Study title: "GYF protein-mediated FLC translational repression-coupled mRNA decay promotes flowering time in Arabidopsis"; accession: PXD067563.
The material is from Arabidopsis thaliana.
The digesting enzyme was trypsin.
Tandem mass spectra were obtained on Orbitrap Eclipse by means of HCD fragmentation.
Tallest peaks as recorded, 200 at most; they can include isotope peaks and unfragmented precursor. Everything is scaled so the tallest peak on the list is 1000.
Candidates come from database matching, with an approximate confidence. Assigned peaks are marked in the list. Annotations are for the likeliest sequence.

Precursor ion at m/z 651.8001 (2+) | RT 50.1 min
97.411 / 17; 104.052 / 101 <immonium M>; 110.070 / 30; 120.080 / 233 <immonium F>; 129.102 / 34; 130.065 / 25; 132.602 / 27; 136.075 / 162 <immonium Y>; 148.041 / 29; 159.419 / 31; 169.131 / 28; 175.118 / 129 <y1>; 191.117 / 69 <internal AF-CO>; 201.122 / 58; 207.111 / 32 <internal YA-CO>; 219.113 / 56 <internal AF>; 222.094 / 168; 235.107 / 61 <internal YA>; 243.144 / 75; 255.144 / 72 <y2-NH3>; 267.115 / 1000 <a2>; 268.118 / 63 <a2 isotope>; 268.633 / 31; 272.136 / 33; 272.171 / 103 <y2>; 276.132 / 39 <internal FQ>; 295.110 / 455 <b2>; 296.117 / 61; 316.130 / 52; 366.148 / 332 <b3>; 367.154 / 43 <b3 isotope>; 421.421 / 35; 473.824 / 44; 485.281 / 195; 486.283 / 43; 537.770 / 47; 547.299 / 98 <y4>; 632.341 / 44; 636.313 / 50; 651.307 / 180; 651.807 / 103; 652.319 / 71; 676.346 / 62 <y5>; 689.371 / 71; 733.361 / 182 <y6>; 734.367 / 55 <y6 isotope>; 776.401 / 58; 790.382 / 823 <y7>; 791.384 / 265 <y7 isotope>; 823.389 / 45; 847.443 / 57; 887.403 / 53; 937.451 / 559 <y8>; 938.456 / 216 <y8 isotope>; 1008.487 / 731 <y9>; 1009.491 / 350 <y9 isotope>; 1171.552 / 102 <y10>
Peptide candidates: {"MYAFGGEFQPR": 0.99}
Precursor mass error: -0.5 ppm | Cleavages seen: 9 of 10 | Precursor neutral mass: 1301.586 Da | Stretches of unproven order: F8-Q9